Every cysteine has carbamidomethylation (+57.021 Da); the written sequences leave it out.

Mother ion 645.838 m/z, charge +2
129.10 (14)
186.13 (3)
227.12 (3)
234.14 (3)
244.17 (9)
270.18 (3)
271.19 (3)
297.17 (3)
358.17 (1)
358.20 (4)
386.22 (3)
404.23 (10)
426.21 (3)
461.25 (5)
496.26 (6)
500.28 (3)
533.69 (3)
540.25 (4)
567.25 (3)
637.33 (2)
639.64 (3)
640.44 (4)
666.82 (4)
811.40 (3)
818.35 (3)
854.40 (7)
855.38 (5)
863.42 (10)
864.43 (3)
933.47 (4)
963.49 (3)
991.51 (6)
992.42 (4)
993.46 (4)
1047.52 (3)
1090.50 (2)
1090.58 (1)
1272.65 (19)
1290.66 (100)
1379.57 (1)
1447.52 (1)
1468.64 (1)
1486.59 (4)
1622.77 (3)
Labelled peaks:
* 129.10 = y1-H2O
* 358.20 = y3
* 496.26 = y9 2+
* 500.28 = y5
* 637.33 = precursor-NH3 2+
* 863.42 = y8
* 933.47 = b9
* 991.51 = y9
* 1047.52 = b10
* 1290.66 = precursor
Sequence: EGIKDFTAANPK
Posterior probability: 0.90
Modifications: none
Chemical formula: C57H91N15O19
Calculated monoisotopic mass: 1289.6616 Da
Explained intensity: 53%
Cleavages seen: 5 of 11
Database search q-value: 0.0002

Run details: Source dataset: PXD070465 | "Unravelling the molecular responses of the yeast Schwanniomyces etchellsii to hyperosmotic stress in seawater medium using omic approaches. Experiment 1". The sample: organism: Schwanniomyces etchellsii; strain: CECT 11406; material: yeast cells. For digestion, trypsin was used. Acquired on TripleTOF 6600+.